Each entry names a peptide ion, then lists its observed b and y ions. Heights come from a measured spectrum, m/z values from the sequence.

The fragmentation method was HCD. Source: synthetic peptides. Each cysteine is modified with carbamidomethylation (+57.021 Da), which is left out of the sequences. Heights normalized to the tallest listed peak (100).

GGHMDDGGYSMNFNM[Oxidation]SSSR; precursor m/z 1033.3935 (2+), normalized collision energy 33
1814.678;7 y16
1683.637;9 y15
1568.610;7 y14
1453.583;10 y13
1222.425;5 b12
1176.477;12 y10
1089.445;6 y9
958.405;7 y8
890.310;10 b9
844.362;5 y7
727.246;8 b8
613.203;23 b6
498.177;25 b5
436.215;9 y4
383.150;15 b4
349.183;12 y3
252.109;100 b3
175.119;16 y1

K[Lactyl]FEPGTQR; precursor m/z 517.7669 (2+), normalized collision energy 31
860.415;1 b7
834.410;23 y7
732.356;1 b6
687.342;49 y6
574.287;1 b4
558.299;100 y5
477.234;31 b3
461.247;6 y4
430.711;1 b7++
417.709;1 y7++
404.225;1 y3
348.192;31 b2
303.178;5 y2
287.647;1 b4++
279.653;2 y5++
231.127;1 y4++
175.119;10 y1

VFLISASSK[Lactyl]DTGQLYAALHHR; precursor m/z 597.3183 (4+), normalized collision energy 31
1381.697;3 y12
1266.670;3 y11
1165.623;6 y10
1014.019;1 y18++
980.542;17 y8
957.477;26 y17++
913.961;7 y16++
912.973;2 b17++
878.442;22 y15++
877.454;1 b16++
867.458;41 y7
834.926;12 y14++
791.410;20 y13++
760.404;1 b14++
718.413;4 b7
704.395;41 y6
692.365;22 b19+++
691.352;65 y12++
676.348;1 y18+++
638.654;1 y17+++
633.839;36 y11++
633.358;30 y5
631.381;4 b6
611.322;2 b11++
585.964;3 y15+++
583.315;20 y10++
562.321;26 y4
560.344;5 b5
556.953;2 y14+++
554.804;7 y9++
527.943;9 y13+++
503.284;1 b9++
490.775;15 y8++
473.312;8 b4
461.237;1 y12+++
449.237;43 y3
434.233;16 y7++
370.205;2 y9+++
360.228;53 b3
352.701;9 y6++
317.183;10 y5++
312.178;52 y2
281.664;1 y4++
247.144;100 b2
225.122;6 y3++
175.119;54 y1

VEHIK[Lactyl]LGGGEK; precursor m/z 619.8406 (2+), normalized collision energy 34
1139.605;4 y10
1092.568;5 b10
1010.563;27 y9
963.526;4 b9
873.504;57 y8
792.461;8 b6
760.420;75 y7
679.377;11 b5
570.306;15 y10++
560.304;36 y6
505.785;100 y9++
479.261;9 b4
447.220;40 y5
390.198;9 y4
366.177;53 b3
333.177;7 y3
229.118;10 b2
147.113;25 y1

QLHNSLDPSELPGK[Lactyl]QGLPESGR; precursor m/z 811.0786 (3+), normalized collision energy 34
1234.606;20 b11
1197.622;100 y11
1121.522;17 b10
1100.569;18 y10
1100.548;18 b20++
1043.548;9 y9
992.480;7 b9
843.432;31 y8
812.420;23 y15++
808.395;32 b7
715.373;56 y7
693.368;11 b6
658.352;9 y6
655.857;7 y12++
599.315;51 y11++
545.268;77 y5
404.701;5 b7++
379.209;8 b3
319.172;14 y3
175.119;59 y1

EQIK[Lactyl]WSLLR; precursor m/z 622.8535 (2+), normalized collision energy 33
987.599;53 y7
874.515;72 y6
757.388;1 b5
674.398;100 y5
571.309;1 b4
494.303;3 y7++
488.319;50 y4
437.761;7 y6++
401.287;8 y3
371.193;4 b3
288.203;8 y2
258.108;27 b2
175.119;19 y1

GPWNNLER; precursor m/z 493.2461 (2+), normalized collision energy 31
928.464;1 y7
831.411;97 y6
811.373;1 b7
645.331;100 y5
531.289;26 y4
464.735;26 y7++
455.204;11 b4
417.246;24 y3
416.209;1 y6++
341.161;13 b3
304.162;16 y2
175.119;41 y1
155.081;81 b2

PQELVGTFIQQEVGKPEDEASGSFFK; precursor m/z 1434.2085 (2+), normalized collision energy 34
1626.765;13 y15
1398.654;30 y13
1341.632;11 y12
1213.537;87 y11
872.415;21 y8
743.372;10 y7
725.383;10 b7
672.335;21 y6
585.303;22 y5
567.314;25 b5
528.282;6 y4
468.245;66 b4
355.161;100 b3
294.181;8 y2
226.119;68 b2
147.113;5 y1

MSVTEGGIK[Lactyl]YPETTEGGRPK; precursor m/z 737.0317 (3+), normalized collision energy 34
1434.722;13 y12
1235.598;22 b11
1234.606;35 y11
1071.543;100 y10
996.008;2 y18++
975.482;2 b9
974.490;6 y9
946.473;5 y17++
895.950;4 y16++
845.448;15 y8
831.428;3 y15++
802.918;2 y14++
775.365;2 b8
744.400;9 y7
717.865;5 y12++
643.352;7 y6
618.302;3 b11++
617.807;7 y11++
536.275;14 y10++
514.310;10 y5
488.244;3 b9++
457.288;1 y4
419.196;4 b4
318.148;2 b3
244.166;3 y2
219.080;14 b2
147.113;9 y1

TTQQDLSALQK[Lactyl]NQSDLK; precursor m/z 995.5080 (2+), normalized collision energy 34
1659.855;11 y14
1531.796;38 y13
1416.769;39 y12
1303.685;100 y11
1286.659;10 b11
1216.653;68 y10
1145.616;71 y9
1032.532;59 y8
922.455;5 b16++
904.473;83 y7
845.400;7 b8
774.363;6 b7
704.357;87 y6
687.331;18 b6
590.314;26 y5
574.247;23 b5
462.256;36 y4
459.220;14 b4
375.224;13 y3
331.161;13 b3
260.197;29 y2
203.103;8 b2
147.113;23 y1